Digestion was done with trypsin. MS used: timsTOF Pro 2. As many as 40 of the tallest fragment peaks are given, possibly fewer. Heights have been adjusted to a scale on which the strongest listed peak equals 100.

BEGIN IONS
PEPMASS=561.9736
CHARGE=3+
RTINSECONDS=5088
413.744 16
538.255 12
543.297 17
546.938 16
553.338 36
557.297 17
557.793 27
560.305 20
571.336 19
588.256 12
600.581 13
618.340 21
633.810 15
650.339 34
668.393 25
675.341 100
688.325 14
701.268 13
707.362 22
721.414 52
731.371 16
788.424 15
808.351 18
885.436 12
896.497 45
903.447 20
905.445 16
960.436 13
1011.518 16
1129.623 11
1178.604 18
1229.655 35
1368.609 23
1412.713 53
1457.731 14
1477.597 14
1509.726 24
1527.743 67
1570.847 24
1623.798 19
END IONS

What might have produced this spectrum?
IKESLPIDIDQLSGR, almost certain

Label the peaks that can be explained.
m/z 543.30: y5-NH3
m/z 553.34: b5-H2O
m/z 557.30: y10^2
m/z 560.31: y5
m/z 571.34: b5
m/z 618.34: b11-NH3^2
m/z 668.39: b6
m/z 675.34: y6
m/z 788.42: y7
m/z 885.44: y8-H2O
m/z 896.50: b8
m/z 903.45: y8
m/z 1570.85: y14